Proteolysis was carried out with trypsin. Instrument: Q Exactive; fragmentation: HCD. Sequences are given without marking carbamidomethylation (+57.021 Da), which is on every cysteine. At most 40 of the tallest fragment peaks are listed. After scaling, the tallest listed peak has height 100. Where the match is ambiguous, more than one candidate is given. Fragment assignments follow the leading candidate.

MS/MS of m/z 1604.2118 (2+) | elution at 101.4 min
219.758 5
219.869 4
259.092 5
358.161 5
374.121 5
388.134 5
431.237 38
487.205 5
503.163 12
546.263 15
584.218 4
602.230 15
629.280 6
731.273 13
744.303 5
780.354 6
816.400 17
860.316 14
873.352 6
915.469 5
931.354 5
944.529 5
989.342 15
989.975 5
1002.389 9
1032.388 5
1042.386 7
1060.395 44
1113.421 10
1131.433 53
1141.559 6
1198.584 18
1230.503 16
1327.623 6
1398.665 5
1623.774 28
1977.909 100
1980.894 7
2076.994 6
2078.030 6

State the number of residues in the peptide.
It contains 31 residues.

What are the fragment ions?
y4 at 431.24, y5 +N[Deamidated] at 546.26, y9 at 816.40, y10 +V at 915.47, y12 +PE at 1141.56, y13 +G at 1198.58, y14 +E at 1327.62, y15 +A at 1398.67, y17 +PQ at 1623.77, y21 at 2076.99, b3 +DEE at 374.12, b4 +E at 503.16, b5 +V at 602.23, b6 +E at 731.27, b7 +E at 860.32, b9 +EA at 1060.40, b10 +A at 1131.43, b11 +V at 1230.50, b5-H2O at 584.22, b9-H2O at 1042.39, b10-H2O at 1113.42, internal EE at 259.09, internal EEV at 358.16, internal EEE at 388.13, internal EEEV at 487.21

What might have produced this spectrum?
{"DEEEVEEEAAVPEQPQAEGPEVGGGVN[Deamidated]GAQR": 0.99}